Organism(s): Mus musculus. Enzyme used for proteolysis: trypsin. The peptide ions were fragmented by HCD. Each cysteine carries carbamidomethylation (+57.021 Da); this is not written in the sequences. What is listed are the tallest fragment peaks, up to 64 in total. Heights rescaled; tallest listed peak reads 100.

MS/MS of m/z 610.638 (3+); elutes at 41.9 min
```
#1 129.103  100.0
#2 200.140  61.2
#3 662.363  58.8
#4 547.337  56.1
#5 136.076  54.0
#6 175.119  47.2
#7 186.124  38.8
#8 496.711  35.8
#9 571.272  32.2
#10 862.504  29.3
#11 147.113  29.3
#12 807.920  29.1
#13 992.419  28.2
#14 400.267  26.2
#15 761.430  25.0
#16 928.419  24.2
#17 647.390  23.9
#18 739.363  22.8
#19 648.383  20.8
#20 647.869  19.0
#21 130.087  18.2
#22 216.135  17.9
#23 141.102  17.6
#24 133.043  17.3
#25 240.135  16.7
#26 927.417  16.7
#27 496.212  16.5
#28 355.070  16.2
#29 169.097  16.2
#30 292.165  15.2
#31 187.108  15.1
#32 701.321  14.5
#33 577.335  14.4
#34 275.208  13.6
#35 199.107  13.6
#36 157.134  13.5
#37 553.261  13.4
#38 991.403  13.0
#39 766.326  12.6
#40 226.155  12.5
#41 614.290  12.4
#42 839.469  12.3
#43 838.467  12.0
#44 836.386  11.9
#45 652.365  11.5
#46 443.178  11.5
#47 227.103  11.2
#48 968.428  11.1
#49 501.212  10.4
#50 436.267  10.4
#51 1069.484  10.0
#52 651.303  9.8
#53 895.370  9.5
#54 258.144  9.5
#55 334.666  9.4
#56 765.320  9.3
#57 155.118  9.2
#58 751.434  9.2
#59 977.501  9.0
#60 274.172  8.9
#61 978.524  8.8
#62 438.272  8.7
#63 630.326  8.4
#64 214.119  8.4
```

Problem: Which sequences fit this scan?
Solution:
#1 KPTEDPANDTVDFPKR | 99%

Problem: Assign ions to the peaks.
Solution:
175.119: y1
226.155: b2
274.172: y4^2
334.666: b6^2
400.267: y3
443.178: int(PTED)
547.337: y4
553.261: b5-H2O
571.272: b5
630.326: y11^2
651.303: b6-NH3
662.363: y5
739.363: b7
761.430: y6
836.386: b8-NH3
968.428: b9
977.501: y8
1069.484: b10

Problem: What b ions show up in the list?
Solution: b2, b5, b6, b7, b9 and b10.

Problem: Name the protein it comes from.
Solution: Catenin delta-1 (Ctnnd1, P30999), residues 634 to 649 (other genes whose proteins hold it: 1).

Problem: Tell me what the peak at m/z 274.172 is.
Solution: It is y4^2 at m/z 274.172: the last 4 residues (FPKR), charge 2+.